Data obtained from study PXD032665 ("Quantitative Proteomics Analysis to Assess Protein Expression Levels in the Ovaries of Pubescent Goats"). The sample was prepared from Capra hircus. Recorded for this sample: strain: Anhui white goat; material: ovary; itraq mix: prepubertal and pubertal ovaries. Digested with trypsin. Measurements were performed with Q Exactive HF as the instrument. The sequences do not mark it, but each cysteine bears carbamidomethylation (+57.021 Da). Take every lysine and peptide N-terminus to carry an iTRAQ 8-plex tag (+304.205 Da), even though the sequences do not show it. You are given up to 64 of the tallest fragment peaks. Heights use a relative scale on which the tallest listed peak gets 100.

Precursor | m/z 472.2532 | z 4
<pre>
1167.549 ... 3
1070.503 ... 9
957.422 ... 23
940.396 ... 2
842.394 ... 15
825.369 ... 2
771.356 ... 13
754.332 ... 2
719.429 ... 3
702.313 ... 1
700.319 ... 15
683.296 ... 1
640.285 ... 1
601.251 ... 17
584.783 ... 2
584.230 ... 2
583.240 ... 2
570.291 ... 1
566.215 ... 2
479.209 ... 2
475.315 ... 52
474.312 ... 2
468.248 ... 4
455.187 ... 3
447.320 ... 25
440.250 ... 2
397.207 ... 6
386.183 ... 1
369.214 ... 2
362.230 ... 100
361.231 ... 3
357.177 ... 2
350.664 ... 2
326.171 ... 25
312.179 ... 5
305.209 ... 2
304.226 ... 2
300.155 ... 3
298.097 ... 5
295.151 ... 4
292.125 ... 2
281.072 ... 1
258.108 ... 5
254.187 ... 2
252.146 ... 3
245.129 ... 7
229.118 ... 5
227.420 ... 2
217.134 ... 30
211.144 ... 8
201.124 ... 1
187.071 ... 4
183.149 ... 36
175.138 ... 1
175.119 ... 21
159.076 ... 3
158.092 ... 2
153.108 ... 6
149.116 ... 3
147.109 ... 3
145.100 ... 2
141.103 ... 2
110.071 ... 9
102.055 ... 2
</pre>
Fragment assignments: 175.119 (y1) | 312.179 (y2) | 601.251 (y4) | 700.319 (y5) | 350.664 (y5²⁺) | 771.356 (y6) | 386.183 (y6²⁺) | 842.394 (y7) | 957.422 (y8) | 479.209 (y8²⁺) | 1070.503 (y9) | 1167.549 (y10) | 362.230 (b1) | 475.315 (b2) | 158.092 (y1-NH3) | 295.151 (y2-NH3) | 455.187 (y3-NH3) | 583.240 (y4-H2O) | 584.230 (y4-NH3) | 292.125 (y4-H2O²⁺) | 683.296 (y5-NH3) | 754.332 (y6-NH3) | 825.369 (y7-NH3) | 940.396 (y8-NH3) | 447.320 (a2) | 159.076 (int(DA-CO)) | 183.149 (int(IP-CO)) | 187.071 (int(DA)) | 201.124 (int(LD-CO)) | 211.144 (int(IP)) | 217.134 (int(PF-CO)) | 229.118 (int(LD)) | 245.129 (int(PF)) | 258.108 (int(DAA)) | 298.097 (int(CH)) | 300.155 (int(LDA)) | 326.171 (int(PLD)) | 357.177 (int(DAAV)) | 397.207 (int(PLDA)) | 468.248 (int(PLDAA)) | 570.291 (int(PFPLD)) | 102.055 (imm(E)) | 110.071 (imm(H))
Best match: GIPFPLDAAVECHR (99%)
Mods: only the fixed ones | Elemental formula: C77[13C]7H132N23[15N]O23S | Monoisotopic mass: 1884.9823 Da | Precursor error: +0.7 ppm | Intensity explained: 91% | Cleavages seen: 11 of 13 | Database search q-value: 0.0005 | Neutral mass: 1884.984 Da | Specificity: one end was not made by the enzyme | Order not fixed by the main ion series: P3-F4, E11-C12